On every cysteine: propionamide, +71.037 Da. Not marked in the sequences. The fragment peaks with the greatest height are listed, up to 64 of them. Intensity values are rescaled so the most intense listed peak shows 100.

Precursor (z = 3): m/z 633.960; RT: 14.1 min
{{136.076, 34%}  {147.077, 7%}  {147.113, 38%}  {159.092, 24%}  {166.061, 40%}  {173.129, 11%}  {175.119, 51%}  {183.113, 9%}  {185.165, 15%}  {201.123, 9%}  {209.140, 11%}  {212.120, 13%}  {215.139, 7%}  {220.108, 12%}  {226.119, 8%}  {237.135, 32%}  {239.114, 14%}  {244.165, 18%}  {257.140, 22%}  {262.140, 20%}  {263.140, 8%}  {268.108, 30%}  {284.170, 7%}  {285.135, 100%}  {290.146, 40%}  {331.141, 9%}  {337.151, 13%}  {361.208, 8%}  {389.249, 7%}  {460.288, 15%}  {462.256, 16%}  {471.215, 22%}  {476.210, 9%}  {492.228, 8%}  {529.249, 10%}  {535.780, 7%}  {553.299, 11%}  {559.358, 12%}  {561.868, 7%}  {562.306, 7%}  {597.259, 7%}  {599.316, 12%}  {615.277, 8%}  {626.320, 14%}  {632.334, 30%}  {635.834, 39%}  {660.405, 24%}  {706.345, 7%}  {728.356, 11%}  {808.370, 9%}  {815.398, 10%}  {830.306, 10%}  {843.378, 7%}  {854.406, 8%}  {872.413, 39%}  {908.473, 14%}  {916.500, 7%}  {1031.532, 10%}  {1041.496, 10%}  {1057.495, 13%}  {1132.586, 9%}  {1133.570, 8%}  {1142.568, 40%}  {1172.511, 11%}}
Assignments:
m/z 147.113: y1 +K
m/z 262.140: y2 +D
m/z 361.208: y3 +V
m/z 462.256: y4 +T
m/z 599.316: y5 +H
m/z 815.398: y7 +SE
m/z 872.413: y8 +G
m/z 1057.495: y10 +GQ
m/z 529.249: y10^2+
m/z 808.370: y15^2+
m/z 285.135: b2 +FH
m/z 471.215: b3 +W
m/z 728.356: b6 +GSL
m/z 843.378: b7 +D
m/z 1172.511: b11
m/z 854.406: y8-H2O
m/z 492.228: y9-NH3^2+
m/z 597.259: b5-H2O
m/z 257.140: a2
m/z 331.141: internal WGS
m/z 159.092: imm W
Candidate sequences:
#1 FHWGSLDGQGSEHTVDK [99%]
Modified residues: none
Matched intensity: 37%
Cleavages seen: 12 of 16
Protein match: Carbonic anhydrase 2 (CA2, P00918)
Organism: Homo sapiens
Neutral mass: 1898.858 Da
Residues whose order the peaks leave open: F1-H2, G4-L6, G8-Q9

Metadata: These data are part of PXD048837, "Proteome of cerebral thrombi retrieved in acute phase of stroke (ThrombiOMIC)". Species of origin: Homo sapiens. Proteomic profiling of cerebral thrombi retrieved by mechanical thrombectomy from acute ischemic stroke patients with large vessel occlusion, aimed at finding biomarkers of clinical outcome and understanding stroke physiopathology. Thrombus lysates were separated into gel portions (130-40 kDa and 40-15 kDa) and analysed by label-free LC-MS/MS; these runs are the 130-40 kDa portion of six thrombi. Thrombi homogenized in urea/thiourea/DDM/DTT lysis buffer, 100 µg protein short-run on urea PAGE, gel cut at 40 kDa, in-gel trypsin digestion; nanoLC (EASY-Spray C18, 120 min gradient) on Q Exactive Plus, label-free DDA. Sample conditions: material: cerebral thrombus; clinical group: acute ischemic stroke with large vessel occlusion; treatment: mechanical thrombectomy; extract: gel portion 130-40 kDa, in-gel tryptic digest. Digested with trypsin. Fragment ions were generated by HCD.